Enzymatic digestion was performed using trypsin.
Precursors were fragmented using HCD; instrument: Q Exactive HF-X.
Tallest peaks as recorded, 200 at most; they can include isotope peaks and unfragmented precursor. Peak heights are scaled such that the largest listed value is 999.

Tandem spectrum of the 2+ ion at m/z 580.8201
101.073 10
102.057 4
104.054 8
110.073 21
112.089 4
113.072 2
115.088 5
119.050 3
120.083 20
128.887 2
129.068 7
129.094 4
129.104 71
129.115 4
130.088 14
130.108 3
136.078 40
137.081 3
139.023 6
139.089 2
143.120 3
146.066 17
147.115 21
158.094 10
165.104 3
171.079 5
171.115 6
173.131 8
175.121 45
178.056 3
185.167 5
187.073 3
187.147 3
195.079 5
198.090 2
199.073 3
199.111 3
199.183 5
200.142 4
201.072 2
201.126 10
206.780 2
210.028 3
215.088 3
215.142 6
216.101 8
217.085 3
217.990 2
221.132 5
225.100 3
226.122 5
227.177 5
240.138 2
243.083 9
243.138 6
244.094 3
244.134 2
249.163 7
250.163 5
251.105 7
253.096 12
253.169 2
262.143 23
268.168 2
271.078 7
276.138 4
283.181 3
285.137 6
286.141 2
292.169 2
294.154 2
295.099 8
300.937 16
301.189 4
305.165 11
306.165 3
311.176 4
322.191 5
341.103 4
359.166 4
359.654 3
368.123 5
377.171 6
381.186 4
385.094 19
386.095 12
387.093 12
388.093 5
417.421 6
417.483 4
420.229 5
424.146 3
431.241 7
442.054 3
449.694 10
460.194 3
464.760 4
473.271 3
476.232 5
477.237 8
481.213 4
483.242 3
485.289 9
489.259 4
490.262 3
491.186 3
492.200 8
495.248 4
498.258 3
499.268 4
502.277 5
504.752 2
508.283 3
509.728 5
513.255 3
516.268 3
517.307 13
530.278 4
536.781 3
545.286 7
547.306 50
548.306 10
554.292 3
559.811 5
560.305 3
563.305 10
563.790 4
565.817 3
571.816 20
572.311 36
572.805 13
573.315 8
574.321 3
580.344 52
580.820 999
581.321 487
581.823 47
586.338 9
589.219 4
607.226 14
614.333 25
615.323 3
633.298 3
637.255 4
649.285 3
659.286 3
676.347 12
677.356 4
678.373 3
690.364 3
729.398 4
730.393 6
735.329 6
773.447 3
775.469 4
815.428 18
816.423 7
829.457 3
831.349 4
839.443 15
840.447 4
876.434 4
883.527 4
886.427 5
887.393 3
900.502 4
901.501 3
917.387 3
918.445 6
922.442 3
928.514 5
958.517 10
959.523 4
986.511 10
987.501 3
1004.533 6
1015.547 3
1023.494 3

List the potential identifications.
AGSIREPQFR
Reliability: 99%

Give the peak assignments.
175.121	y1
322.191	y2
547.306	y4
676.347	y5
473.271	y7++
129.068	b2
216.101	b3
485.289	b5
614.333	b6
839.443	b8
420.229	b8++
986.511	b9
158.094	y1-NH3
305.165	y2-NH3
530.278	y4-NH3
815.428	y6-NH3
928.514	y7-NH3
464.760	y7-NH3++
1015.547	y8-NH3
198.090	b3-H2O
311.176	b4-H2O
101.073	a2
586.338	a6
958.517	a9
571.816	p-H2O++
572.311	p-NH3++
580.820	p++
102.057	imm(E)
112.089	imm(R-NH3)
120.083	imm(F)
129.115	imm(R)
306.165	y2-NH3 iso1
548.306	y4 iso1
581.321	p++ iso1
581.823	p++ iso2
677.356	y5 iso1
840.447	b8 iso1
959.523	a9 iso1

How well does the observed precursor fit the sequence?
Error +13.6 ppm vs. calculated m/z 580.8122.